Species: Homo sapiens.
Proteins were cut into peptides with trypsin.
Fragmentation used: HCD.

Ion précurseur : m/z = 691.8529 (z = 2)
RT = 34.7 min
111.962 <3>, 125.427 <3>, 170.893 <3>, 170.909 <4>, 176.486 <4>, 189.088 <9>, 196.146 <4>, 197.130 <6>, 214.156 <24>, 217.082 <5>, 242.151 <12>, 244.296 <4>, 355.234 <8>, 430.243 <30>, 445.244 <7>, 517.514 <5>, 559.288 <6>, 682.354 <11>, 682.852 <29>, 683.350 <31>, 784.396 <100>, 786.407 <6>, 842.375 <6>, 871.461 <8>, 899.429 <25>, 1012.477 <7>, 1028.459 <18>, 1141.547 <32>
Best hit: QLLQ(+0.98)DPQEPSAR
Estimated probability: 99%
Alternatives: none
Mods: deamidation on Q4
Molecular formula: C58H95N17O22
Share of listed intensity explained: 77%
Bonds covered: 6 of 11
Identified fragments: 430.243 is y4 | 559.288 is y5 | 784.396 is y7 | 899.429 is y8 | 1028.459 is y9 | 1141.547 is y10 | 242.151 is b2 | 355.234 is b3 | 214.156 is a2 | 682.852 is p-H2O++ | 683.350 is p-H2O++ iso1